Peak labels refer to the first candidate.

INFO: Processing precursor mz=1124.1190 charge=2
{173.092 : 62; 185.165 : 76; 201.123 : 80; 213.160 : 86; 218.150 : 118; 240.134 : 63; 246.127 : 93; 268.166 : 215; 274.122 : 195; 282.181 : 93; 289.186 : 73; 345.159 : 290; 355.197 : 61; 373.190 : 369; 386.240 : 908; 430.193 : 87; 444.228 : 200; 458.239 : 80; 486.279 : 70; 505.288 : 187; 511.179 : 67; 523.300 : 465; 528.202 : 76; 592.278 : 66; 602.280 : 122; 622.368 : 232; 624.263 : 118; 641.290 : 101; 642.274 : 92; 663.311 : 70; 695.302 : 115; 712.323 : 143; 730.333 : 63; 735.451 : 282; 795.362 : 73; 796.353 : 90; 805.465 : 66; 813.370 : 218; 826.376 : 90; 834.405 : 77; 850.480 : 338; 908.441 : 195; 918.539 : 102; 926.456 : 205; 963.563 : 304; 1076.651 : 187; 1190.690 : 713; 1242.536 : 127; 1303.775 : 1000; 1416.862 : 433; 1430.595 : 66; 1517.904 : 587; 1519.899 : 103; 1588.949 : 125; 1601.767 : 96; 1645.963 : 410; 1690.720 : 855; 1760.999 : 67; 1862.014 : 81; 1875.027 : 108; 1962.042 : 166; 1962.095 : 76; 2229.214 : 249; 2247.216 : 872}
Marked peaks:
218.150,y2
289.186,y3
386.240,y4
523.300,y5
622.368,y6
735.451,y7
850.480,y8
963.563,y9
1076.651,y10
1190.690,y11
1303.775,y12
1416.862,y13
1517.904,y14
1588.949,y15
1645.963,y16
1760.999,y17
1875.027,y18
173.092,b2
602.280,b6
730.333,b8
1862.014,b18
201.123,y2-NH3
268.166,b3-H2O
355.197,b4-H2O
641.290,b7-H2O
642.274,b7-NH3
712.323,b8-H2O
813.370,b9-H2O
926.456,b10-H2O
185.165,internal-IV-CO
213.160,internal-IV
240.134,internal-PAA
430.193,internal-ISND
Possible peptides:
1) ATISNDGATIINLLDIVHPAAK - 99%
Mods: none | Molecular formula: C99H167N27O32 | Mass error: -1.6 ppm | Intensity explained: 60% | Cleavages seen: 18 of 21 | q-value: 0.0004 | Precursor neutral mass: 2246.223 Da | Stretches of unproven order: A1-T2, I3-S4, A21-K22

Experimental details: The sample was obtained from Nematostella vectensis. Proteins were proteolysed with trypsin. Recorded on Q Exactive. The peak lists were processed by MaxQuant, which moves fragments of known charge to their 1+ m/z.